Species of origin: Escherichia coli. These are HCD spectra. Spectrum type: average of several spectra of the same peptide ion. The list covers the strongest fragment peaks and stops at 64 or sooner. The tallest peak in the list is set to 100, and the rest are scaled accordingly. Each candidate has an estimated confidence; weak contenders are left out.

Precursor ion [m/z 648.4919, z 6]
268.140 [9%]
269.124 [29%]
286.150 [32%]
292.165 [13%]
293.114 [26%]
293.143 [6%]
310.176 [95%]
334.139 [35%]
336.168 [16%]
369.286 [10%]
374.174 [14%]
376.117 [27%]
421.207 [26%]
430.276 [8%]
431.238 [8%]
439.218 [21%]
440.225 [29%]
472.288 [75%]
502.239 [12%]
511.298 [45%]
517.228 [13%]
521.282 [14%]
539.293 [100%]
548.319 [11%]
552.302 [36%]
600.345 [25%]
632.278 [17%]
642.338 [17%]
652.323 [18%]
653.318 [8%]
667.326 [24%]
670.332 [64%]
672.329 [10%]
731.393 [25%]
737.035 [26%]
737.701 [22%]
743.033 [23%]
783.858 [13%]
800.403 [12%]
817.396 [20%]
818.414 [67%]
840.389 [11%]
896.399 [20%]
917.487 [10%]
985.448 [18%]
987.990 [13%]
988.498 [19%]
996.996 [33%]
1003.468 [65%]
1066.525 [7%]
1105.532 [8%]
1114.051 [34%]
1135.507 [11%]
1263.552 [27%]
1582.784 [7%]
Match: ERPGVMFADMELIGIPHTIVLGDRNLDNDDIEYK
Confidence: strong
Modified residues: none
Formula: C170H269N45O55S2
Calculated mass: 3884.9077 Da
Protein: Proline--tRNA ligase (proS, P16659)
Ions assigned:
- 310.176: y_2
- 439.218: y_3
- 552.302: y_4
- 667.326: y_5
- 896.399: y_7
- 783.858: y_13^2
- 840.389: y_14^2
- 996.996: y_17^2
- 1114.051: y_19^2
- 743.033: y_19^3
- 286.150: b_2
- 440.225: b_4
- 539.293: b_5
- 670.332: b_6
- 817.396: b_7
- 1003.468: b_9
- 502.239: b_9^2
- 1263.552: b_11
- 632.278: b_11^2
- 292.165: y_2-H2O
- 421.207: y_3-H2O
- 987.990: y_17-H2O^2
- 1105.532: y_19-NH3^2
- 268.140: b_2-H2O
- 269.124: b_2-NH3
- 521.282: b_5-H2O
- 652.323: b_6-H2O
- 985.448: b_9-H2O
- 511.298: a_5
- 642.338: a_6
- 293.114: internal EY
- 334.139: internal FAD
- 336.168: internal PHT
- 374.174: internal MEL
- 376.117: internal DME
- 548.319: internal PHTIV
- 653.318: b_6-H2O 13C
- 988.498: y_17-H2O^2 13C